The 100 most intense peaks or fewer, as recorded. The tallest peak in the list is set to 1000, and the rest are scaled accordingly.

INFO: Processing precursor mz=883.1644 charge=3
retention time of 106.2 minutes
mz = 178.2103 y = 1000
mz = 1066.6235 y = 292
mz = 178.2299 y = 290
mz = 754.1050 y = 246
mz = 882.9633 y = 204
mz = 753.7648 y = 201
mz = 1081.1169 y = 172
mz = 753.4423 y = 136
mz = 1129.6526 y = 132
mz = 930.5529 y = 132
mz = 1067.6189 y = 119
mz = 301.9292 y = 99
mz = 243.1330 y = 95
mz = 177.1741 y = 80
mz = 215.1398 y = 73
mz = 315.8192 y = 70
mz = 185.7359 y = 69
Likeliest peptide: LEFPPGFPVK[GG]IEIPLFHVLNAR [uncertain, 60%]
Neutral mass: 2646.471 Da
Peak labels: 215.1398 = a(2)+ | 243.1330 = b(2)+ | 753.4423 = y(19)+++ | 930.5529 = y(15)++ | 1066.6235 = y(9)+ | 1067.6189 = y(9)+ isotope | 1081.1169 = y(18)++ | 1129.6526 = y(19)++

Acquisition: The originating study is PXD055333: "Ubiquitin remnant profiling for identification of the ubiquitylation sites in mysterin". The sample comes from Homo sapiens. enzyme=trypsin. Fragmentation: HCD; instrument: Orbitrap Fusion Lumos.